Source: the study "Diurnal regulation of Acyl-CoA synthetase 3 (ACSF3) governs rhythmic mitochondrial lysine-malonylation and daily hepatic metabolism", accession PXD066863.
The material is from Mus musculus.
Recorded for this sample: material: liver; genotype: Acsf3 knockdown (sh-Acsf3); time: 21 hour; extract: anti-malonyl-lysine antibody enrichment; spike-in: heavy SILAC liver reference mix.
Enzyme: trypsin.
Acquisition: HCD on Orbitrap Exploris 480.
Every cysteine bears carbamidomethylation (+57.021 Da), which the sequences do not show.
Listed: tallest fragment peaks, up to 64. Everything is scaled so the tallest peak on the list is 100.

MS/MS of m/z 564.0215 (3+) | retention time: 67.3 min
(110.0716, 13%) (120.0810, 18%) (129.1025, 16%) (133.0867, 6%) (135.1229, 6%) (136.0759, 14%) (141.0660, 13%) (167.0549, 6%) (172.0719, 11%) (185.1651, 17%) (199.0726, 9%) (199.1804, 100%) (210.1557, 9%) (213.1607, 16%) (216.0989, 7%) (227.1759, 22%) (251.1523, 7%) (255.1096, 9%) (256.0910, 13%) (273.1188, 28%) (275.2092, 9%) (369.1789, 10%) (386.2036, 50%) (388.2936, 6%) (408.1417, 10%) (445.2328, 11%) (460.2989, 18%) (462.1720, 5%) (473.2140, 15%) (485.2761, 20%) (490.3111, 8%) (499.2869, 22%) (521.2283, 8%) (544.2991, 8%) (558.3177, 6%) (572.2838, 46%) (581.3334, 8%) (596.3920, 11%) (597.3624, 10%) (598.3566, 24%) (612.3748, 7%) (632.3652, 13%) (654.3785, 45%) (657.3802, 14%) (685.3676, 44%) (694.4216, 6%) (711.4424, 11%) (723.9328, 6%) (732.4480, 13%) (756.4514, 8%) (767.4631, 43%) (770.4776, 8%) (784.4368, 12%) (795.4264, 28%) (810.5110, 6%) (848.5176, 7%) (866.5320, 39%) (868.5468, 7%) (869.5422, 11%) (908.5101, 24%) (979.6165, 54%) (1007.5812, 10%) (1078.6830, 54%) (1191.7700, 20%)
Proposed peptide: LLGNTIVIVLGHHLGK[Label:13C(6)]
Match confidence: very high
Mods: a heavy SILAC label on K16; Elemental formula: C72[13C]6H134N22O19; Cleavages seen: 10 of 15; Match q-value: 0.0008; Source protein: Beta-globin (Hbbt1, A8DUM2); Protein positions: 106-121; Neutral mass: 1689.043 Da
Ions assigned: 199.1804 a2, 979.6165 y9, 1078.6830 y10, 386.2036 internal LGNT, 654.3785 y6, 767.4631 y7, 866.5320 y8, 273.1188 internal GNT, 499.2869 b5, 227.1759 b2, 1191.7700 y11, 460.2989 y4, 185.1651 internal IV-CO, 213.1607 internal IV, 732.4480 y14^2, 110.0716 immonium H, 172.0719 internal GN, 445.2328 internal LGHH, 711.4424 b7, 596.3920 y11^2, 597.3624 y5, 255.1096 internal GNT-H2O, 210.1557 y2, 490.3111 y9^2, 216.0989 internal NT, 612.3748 b6, 251.1523 internal HL, 135.1229 y1-H2O, 694.4216 b7-NH3, 723.9328 y14-NH3^2